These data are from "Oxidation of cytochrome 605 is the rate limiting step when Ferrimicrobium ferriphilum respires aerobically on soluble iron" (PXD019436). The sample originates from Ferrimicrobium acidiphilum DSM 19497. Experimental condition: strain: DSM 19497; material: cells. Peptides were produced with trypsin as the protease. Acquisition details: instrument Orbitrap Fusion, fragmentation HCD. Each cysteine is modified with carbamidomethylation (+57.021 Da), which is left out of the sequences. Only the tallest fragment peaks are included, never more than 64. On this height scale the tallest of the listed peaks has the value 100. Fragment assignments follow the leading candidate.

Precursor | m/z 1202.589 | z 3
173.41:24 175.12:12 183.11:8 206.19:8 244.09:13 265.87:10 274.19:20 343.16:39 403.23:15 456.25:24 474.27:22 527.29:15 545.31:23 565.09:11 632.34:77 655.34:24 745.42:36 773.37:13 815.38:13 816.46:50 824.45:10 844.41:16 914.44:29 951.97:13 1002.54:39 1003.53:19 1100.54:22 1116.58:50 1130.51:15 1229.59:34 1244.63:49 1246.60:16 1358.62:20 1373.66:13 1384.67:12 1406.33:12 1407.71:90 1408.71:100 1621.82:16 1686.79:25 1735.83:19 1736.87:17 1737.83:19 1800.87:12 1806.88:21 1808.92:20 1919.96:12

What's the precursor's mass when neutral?
A neutral mass of 3604.745 Da follows from (m/z − 1.00728) × 3.

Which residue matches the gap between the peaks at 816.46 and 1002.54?
A difference of 186.08 is observed; it matches tryptophan (W), residue mass 186.08.

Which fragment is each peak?
175.12 y1 +R, 274.19 y2 +V, 403.23 y3 +E, 474.27 y4 +A, 545.31 y5 +A, 632.34 y6 +S, 745.42 y7 +L, 816.46 y8 +A, 1002.54 y9 +W, 1116.58 y10 +N, 1244.63 y11 +Q, 1407.71 y12 +Y, 1735.83 y15 +DNV, 1806.88 y16 +A, 1919.96 y17 +L, 244.09 b2 +NE, 343.16 b3 +V, 456.25 b4 +L, 527.29 b5 +A, 655.34 b6 +Q, 815.38 b7 +C, 914.44 b8 +V, 1130.51 b10 +SE, 1229.59 b11 +V, 1358.62 b12 +E, 1686.79 b15 +TQV, 951.97 y17-NH3^2, 1737.83 y31-NH3^2, 1408.71 y12 iso1

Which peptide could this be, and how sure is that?
NEVLAQCVSEVETQVLADNVYQNWALSAAEVR 0.99

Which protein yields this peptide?
NAD-specific glutamate dehydrogenase (gdhB, A0A0D8FYP6), residues 1170 to 1201.

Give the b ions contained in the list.
b2, b3, b4, b5, b6, b7, b8, b10, b11, b12 and b15.

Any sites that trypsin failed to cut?
None present.

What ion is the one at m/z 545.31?
The peak at m/z 545.31 belongs to y5, i.e. the last 5 residues (AAEVR), charge 1+.